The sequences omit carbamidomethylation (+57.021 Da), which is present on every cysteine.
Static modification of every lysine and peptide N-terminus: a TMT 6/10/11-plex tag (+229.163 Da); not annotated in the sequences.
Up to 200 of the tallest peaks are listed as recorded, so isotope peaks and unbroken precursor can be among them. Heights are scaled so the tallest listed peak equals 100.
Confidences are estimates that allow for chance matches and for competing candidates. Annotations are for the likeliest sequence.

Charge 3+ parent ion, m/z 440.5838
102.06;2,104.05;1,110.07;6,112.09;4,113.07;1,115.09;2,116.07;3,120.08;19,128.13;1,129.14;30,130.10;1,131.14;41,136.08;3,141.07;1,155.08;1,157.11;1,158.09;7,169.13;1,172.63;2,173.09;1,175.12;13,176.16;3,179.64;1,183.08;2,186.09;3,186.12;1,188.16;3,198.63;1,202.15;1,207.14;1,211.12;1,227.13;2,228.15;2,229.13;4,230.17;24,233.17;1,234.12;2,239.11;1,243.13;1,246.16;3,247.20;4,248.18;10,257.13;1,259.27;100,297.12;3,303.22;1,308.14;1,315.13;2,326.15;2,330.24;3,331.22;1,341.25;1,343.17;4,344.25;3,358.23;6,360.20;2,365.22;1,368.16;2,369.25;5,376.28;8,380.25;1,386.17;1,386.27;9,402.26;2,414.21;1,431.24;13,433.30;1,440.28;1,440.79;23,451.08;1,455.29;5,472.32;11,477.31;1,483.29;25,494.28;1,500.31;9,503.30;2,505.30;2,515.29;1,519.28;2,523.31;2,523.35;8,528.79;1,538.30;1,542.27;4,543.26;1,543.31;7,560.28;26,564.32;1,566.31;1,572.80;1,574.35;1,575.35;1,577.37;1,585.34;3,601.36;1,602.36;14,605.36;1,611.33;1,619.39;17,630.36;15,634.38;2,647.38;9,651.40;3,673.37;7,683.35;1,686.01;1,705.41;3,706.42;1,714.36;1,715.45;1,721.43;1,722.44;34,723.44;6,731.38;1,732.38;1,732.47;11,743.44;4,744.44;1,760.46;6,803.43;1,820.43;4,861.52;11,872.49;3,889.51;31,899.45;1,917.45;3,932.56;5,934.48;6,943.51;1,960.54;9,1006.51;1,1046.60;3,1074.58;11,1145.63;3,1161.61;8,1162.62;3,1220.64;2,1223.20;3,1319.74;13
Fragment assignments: 102.06 E immonium, 112.09 R-NH3 immonium, 120.08 F immonium, 128.13 reporter, 129.14 reporter, 131.14 reporter, 157.11 y1-H2O, 158.09 y1-NH3, 175.12 y1, 186.09 internal-AN, 229.13 y2-NH3, 230.17 whole tag, 243.13 internal-IE, 246.16 y2, 257.13 internal-ANA, 297.12 internal-EAN-H2O, 315.13 internal-EAN, 343.17 y3-NH3, 360.20 y3, 386.17 internal-EANA, 386.27 b1, 414.21 y4-NH3, 431.24 y4, 472.32 a2, 483.29 b2-NH3, 500.31 b2, 528.79 b7-H2O^2, 542.27 y5-H2O, 543.26 y5-NH3, 560.28 y5, 564.32 b8-H2O^2, 619.39 a3, 630.36 b3-NH3, 647.38 b3, 673.37 y6, 732.47 a4, 743.44 b4-NH3, 744.44 b4-NH3 isotope, 760.46 b4, 820.43 y7, 861.52 a5, 872.49 b5-NH3, 889.51 b5, 917.45 y8-NH3, 932.56 a6, 934.48 y8, 960.54 b6, 1046.60 a7, 1074.58 b7, 1145.63 b8, 1319.74 precursor
Peptide: RNFIEANAR
Estimated probability: 99%
Modifications: only the fixed ones | Chemical formula: C54[13C]4H95N18[15N]O16 | Theoretical neutral mass: 1318.7309 Da | Protein: DNA gyrase subunit B (gyrB, P05652) | Location: 623-631 | Organism: Bacillus subtilis | Observed mass: 1318.730 Da | Order not shown by the fragments: none

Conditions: The sample was prepared from Bacillus subtilis PY79. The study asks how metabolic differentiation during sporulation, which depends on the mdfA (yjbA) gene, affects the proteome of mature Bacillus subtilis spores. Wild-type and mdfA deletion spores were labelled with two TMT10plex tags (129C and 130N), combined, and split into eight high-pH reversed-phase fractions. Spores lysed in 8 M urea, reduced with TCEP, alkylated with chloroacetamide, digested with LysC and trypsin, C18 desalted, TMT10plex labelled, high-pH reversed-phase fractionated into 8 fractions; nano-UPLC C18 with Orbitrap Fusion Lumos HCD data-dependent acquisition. Conditions of this sample: strain: PY79; material: mature spores; extract: high pH reversed-phase peptide fraction; fraction: 6. For digestion, trypsin was used.